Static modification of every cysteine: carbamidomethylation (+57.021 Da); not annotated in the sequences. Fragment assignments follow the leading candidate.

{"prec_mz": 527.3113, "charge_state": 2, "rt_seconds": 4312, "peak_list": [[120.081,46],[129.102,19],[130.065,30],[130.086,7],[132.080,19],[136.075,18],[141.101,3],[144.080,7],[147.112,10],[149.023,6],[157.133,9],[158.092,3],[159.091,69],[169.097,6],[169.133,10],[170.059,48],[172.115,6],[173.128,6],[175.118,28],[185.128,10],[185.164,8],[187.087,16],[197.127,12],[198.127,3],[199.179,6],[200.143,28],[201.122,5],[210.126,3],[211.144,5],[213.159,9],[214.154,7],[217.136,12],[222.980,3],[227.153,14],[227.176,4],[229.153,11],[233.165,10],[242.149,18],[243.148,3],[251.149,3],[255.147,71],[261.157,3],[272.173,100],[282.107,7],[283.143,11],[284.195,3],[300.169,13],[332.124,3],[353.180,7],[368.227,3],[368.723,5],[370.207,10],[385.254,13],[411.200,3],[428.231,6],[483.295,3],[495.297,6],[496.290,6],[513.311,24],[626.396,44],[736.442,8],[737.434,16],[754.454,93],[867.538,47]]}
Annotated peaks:
158.092 → y1-NH3
159.091 → immonium W
175.118 → y1
211.144 → int. IP
214.154 → int. LQ-CO
242.149 → int. LQ
255.147 → y2-NH3
272.173 → y2
300.169 → b2
368.227 → y3-NH3
370.207 → int. QLQ
385.254 → y3
411.200 → b3-NH3
428.231 → b3
483.295 → int. LQLQ
496.290 → y4-NH3
513.311 → y4
626.396 → y5
737.434 → y6-NH3
754.454 → y6
867.538 → y7
Possible peptides:
- WLQLQIPR: confident
Modifications: none
Share of listed intensity explained: 56%
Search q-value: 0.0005
Species: Mus musculus
Residues whose order the peaks leave open: none

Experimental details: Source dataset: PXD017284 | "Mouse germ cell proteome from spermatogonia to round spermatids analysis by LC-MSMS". The analysed material came from Mus musculus. Sample details: material: male germ cells; fraction: fraction 5. Proteins were subjected to digestion with trypsin. The peptide ions were fragmented by HCD; the mass spectrometer was Q Exactive HF.